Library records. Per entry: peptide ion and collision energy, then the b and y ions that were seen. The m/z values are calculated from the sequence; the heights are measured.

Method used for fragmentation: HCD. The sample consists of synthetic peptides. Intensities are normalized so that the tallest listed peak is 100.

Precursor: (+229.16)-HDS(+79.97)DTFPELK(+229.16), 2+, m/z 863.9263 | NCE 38
(367.229, 34)[b1]  (376.276, 56)[y1]  (482.256, 62)[b2]  (489.360, 46)[y2]  (618.402, 5)[y3]  (715.455, 100)[y4]  (764.281, 6)[b4]  (862.524, 15)[y5]  (963.571, 25)[y6]  (1078.598, 5)[y7]

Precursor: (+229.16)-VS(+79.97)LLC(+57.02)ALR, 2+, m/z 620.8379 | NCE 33
(175.119, 100)[y1]  (288.203, 12)[y2]  (329.239, 63)[b1]  (359.240, 22)[y3]  (496.237, 22)[b2]  (519.271, 41)[y4]  (609.321, 11)[b3]  (632.355, 32)[y5]  (722.405, 29)[b4]  (745.439, 73)[y6]
(882.436, 10)[b5]  (912.437, 7)[y7]  (953.473, 19)[b6]  (1066.557, 12)[b7]

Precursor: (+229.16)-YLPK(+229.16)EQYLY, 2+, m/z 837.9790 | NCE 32
(182.081, 1)[y1]  (295.165, 3)[y2]  (393.234, 53)[b1]  (480.818, 8)[b4++]  (506.318, 53)[b2]  (545.339, 30)[b5++]  (609.368, 67)[b6++]  (641.866, 2)[y8++]  (690.900, 100)[b7++]  (747.442, 74)[b8++]
(1072.588, 2)[y6]  (1089.671, 3)[b5]  (1169.640, 41)[y7]  (1217.729, 2)[b6]  (1282.724, 14)[y8]

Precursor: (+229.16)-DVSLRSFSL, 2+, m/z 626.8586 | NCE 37
(132.102, 20)[y1]  (219.134, 73)[y2]  (345.197, 100)[b1]  (400.745, 87)[b5++]  (444.266, 60)[b2]  (517.795, 20)[b7++]  (531.298, 67)[b3]  (561.311, 60)[b8++]  (609.336, 13)[y5]  (644.382, 47)[b4]
(722.420, 7)[y6]  (809.452, 27)[y7]  (908.520, 73)[y8]

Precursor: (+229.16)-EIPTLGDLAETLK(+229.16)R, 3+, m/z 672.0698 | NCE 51
(175.119, 24)[y1]  (359.213, 100)[b1]  (373.758, 3)[y4++]  (472.297, 38)[b2]  (473.798, 1)[y6++]  (530.340, 4)[y7++]  (532.377, 2)[y2]  (569.350, 5)[b3]  (645.461, 1)[y3]  (670.397, 12)[b4]
(746.509, 3)[y4]  (840.503, 2)[b6]  (875.551, 1)[y5]  (946.588, 3)[y6]  (955.530, 6)[b7]  (1059.672, 3)[y7]  (1231.721, 2)[y9]

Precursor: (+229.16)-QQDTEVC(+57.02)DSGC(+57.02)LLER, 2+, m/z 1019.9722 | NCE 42
(175.119, 100)[y1]  (304.162, 13)[y2]  (358.229, 77)[b1]  (417.246, 12)[y3]  (486.287, 23)[b2]  (530.330, 25)[y4]  (555.239, 3)[y9++]  (601.314, 78)[b3]  (690.360, 5)[y5]  (702.362, 22)[b4]
(747.382, 11)[y6]  (831.405, 62)[b5]  (834.414, 96)[y7]  (930.473, 25)[b6]  (949.441, 6)[y8]  (1090.504, 4)[b7]  (1109.471, 8)[y9]  (1205.531, 10)[b8]  (1208.540, 9)[y10]  (1337.582, 2)[y11]
(1349.584, 3)[b10]  (1438.630, 11)[y12]  (1553.657, 2)[y13]

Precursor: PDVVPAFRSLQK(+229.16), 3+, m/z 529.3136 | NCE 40
(213.087, 100)[b2]  (312.155, 38)[b3]  (376.276, 23)[y1]  (411.224, 2)[b4]  (430.779, 2)[y5++]  (504.334, 9)[y2]  (539.832, 5)[y7++]  (588.359, 65)[y8++]  (617.418, 5)[y3]  (637.893, 13)[y9++]
(687.427, 12)[y10++]  (704.450, 14)[y4]  (744.940, 10)[y11++]  (1175.710, 4)[y8]

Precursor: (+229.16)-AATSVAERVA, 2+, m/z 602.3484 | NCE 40
(189.123, 18)[y2]  (301.207, 77)[b1]  (345.224, 59)[y3]  (372.244, 45)[b2]  (473.292, 30)[b3]  (508.290, 87)[b8++]  (545.304, 13)[y5]  (557.825, 14)[b9++]  (560.324, 100)[b4]  (644.373, 13)[y6]
(659.393, 89)[b5]  (730.430, 77)[b6]  (832.452, 24)[y8]  (859.472, 47)[b7]  (903.489, 35)[y9]

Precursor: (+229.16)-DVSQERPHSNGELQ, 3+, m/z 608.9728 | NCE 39
(147.076, 47)[y1]  (260.160, 11)[y2]  (345.197, 22)[b1]  (444.266, 11)[b2]  (472.754, 13)[b6++]  (521.280, 7)[b7++]  (531.298, 7)[b3]  (589.809, 35)[b8++]  (633.325, 8)[b9++]  (659.356, 7)[b4]
(690.347, 17)[b10++]  (718.858, 36)[b11++]  (783.379, 100)[b12++]  (788.399, 8)[b5]  (839.921, 4)[b13++]  (944.500, 4)[b6]  (1041.553, 2)[b7]  (1381.646, 4)[y12]

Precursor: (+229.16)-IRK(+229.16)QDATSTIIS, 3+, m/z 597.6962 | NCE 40
(106.050, 13)[y1]  (219.134, 27)[y2]  (343.254, 5)[b1]  (428.810, 3)[b3++]  (492.840, 4)[b4++]  (499.355, 2)[b2]  (550.353, 100)[b5++]  (585.872, 9)[b6++]  (636.395, 21)[b7++]  (679.911, 62)[b8++]
(730.435, 84)[b9++]  (786.977, 11)[b10++]  (1099.699, 1)[b5]  (1459.863, 1)[b9]

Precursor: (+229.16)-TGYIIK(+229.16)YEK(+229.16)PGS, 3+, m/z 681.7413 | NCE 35
(260.124, 45)[y3]  (331.218, 55)[b1]  (388.239, 18)[b2]  (551.303, 64)[b3]  (567.868, 82)[b6++]  (617.382, 91)[y4]  (633.877, 36)[y7++]  (649.400, 64)[b7++]  (664.387, 64)[b4]  (690.419, 64)[y8++]
(713.921, 100)[b8++]  (746.425, 55)[y5]  (746.961, 45)[y9++]  (777.471, 45)[b5]  (828.492, 18)[y10++]  (857.003, 82)[y11++]  (892.550, 27)[b9++]  (909.488, 64)[y6]